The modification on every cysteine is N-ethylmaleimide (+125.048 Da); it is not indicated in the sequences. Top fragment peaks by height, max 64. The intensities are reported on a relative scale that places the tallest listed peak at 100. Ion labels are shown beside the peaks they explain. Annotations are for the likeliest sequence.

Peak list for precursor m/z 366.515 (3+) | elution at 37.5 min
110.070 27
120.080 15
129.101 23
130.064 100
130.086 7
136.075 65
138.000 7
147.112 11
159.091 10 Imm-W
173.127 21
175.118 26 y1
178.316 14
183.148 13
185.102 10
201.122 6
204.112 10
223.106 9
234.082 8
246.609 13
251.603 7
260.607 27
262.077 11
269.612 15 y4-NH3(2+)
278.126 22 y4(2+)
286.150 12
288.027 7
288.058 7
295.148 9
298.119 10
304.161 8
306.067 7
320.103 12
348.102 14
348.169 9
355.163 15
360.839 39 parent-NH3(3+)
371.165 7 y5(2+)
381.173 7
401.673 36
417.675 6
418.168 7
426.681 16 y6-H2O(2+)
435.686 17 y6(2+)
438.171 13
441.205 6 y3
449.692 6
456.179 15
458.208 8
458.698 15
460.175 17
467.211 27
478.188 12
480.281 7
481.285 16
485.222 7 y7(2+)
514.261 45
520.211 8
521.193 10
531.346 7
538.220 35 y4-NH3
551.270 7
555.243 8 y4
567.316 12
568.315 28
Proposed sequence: KVEWNLER with an aluminium ion in place of three protons (+23.958 Da) (unlocalised), 0.90
Neutral mass: 1096.523 Da

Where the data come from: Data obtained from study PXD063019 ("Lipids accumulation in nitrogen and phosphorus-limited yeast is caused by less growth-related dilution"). Species in the dataset: Yarrowia lipolytica and Rhodotorula toruloides. Recorded for this sample: strain: IFO0880; material: cells; method: label-free data-dependent acquisition, Orbitrap Fusion Lumos. Proteins were cut into peptides with trypsin. These are HCD spectra.